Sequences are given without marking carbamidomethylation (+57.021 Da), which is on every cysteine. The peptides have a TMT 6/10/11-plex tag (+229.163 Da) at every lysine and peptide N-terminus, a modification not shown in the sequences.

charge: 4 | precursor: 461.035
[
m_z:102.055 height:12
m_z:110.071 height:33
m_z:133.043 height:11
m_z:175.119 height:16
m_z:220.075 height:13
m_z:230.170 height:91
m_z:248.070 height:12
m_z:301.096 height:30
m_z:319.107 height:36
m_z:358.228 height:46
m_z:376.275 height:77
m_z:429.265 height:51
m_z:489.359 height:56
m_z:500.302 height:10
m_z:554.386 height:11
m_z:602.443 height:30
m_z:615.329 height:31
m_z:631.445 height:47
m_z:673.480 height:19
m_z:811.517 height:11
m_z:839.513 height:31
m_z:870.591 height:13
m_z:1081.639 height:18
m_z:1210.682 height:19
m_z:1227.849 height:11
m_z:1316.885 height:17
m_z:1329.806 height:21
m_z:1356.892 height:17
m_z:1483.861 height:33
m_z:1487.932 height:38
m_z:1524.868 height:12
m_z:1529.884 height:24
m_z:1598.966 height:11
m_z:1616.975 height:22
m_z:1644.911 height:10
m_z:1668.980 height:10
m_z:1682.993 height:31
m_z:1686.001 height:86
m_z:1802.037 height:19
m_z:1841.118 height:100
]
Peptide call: DKHIEEVRK (confident)
Molecular formula: C73[13C]12H144N19[15N]3O22
Calculated monoisotopic mass: 1840.1139 Da
Bonds covered: 4 of 8
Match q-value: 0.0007
From protein: Stathmin (STMN1, P16949)
Organism: Homo sapiens
Order not fixed by the main ion series: D1-H3, I4-E5, V7-R8
Peak assignments: Imm-E at 102.06 | Imm-H at 110.07 | cleaved tag at 230.17 | y1 at 376.28 | y3 at 631.45 | a3 at 811.52 | b3 at 839.51 | b5 at 1081.64 | b6 at 1210.68 | p at 1841.12

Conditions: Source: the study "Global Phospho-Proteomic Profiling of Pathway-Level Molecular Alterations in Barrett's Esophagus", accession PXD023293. Organism of origin: Homo sapiens. Sample details: material: esophageal biopsy; multiplexed: Barrett's esophagus, paired adjacent normal and non-Barrett's control biopsies. The sample was digested using trypsin. Acquired on Q Exactive HF-X. Fragment m/z values are singly charged equivalents where a charge could be assigned, and as recorded otherwise.